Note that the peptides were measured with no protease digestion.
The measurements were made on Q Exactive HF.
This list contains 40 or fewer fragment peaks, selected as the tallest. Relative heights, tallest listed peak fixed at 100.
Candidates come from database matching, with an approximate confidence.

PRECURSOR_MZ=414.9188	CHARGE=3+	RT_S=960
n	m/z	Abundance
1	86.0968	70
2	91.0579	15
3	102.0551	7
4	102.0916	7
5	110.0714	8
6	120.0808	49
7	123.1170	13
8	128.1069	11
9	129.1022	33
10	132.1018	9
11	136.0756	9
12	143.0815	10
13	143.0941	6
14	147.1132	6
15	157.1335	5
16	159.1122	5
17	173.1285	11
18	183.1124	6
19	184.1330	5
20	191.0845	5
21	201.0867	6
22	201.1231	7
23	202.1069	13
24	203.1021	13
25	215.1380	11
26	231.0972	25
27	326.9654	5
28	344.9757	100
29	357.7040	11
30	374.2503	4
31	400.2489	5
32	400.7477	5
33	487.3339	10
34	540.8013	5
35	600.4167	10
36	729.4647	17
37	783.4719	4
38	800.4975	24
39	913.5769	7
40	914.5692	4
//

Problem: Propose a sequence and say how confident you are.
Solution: VTELAELIRAK
P(correct): 0.99

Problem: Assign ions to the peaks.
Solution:
imm(L/I) 86.10
imm(E) 102.06
y1-H2O 129.10
y1 147.11
a2 173.13
b2-H2O 183.11
b2 201.12
y3 374.25
y7++ 400.75
y4 487.33
y5 600.42
y6 729.46
y7-NH3 783.47
y7 800.50
y8 913.58

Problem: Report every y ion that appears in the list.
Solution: y1, y3, y4, y5, y6, y7 and y8.

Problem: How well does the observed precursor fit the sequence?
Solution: m/z calculated: 414.9187. Resulting error: +0.2 ppm.

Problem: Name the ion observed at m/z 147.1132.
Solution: The peak at m/z 147.1132 belongs to y1, i.e. the last residue (K), charge 1+.